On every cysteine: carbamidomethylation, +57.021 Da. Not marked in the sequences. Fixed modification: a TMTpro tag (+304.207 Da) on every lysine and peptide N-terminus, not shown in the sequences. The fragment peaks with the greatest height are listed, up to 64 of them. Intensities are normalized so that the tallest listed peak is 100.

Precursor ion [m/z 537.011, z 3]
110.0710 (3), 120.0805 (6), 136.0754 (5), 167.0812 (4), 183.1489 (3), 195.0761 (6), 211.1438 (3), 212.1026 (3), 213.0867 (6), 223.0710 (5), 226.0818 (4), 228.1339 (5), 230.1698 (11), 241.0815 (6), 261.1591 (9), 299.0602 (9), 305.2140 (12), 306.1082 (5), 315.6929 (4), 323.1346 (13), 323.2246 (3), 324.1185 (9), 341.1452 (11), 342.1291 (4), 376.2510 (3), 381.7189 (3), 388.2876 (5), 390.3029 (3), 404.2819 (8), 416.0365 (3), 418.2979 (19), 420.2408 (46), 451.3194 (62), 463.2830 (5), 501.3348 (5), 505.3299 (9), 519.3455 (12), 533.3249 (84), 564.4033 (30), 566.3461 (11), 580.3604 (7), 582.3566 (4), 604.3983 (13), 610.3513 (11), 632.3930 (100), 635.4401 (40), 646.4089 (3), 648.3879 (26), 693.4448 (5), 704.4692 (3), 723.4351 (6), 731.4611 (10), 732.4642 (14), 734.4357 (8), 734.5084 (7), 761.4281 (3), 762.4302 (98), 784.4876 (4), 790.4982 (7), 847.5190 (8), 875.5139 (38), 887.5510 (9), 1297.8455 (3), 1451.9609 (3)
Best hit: LTENLVALK
Match confidence: very high
Chemical formula: C61[13C]14H131N13[15N]4O20
Theoretical neutral mass: 1608.0107 Da
Measured neutral mass: 1608.011 Da
Residues the ladder does not order: none
Fragment matches: 451.3194 (y1) | 564.4033 (y2) | 635.4401 (y3) | 734.5084 (y4) | 418.2979 (b1) | 519.3455 (b2) | 648.3879 (b3) | 762.4302 (b4) | 875.5139 (b5) | 501.3348 (b2-H2O) | 390.3029 (a1) | 734.4357 (a4) | 847.5190 (a5) | 305.2140 (whole tag)

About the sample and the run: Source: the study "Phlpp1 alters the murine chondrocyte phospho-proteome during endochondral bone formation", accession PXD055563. organism=Mus musculus. Recorded for this sample: material: chondrocytes; extract: total protein (unenriched); fraction: 03. Protein cleavage by trypsin. Data were collected on Orbitrap Fusion Lumos.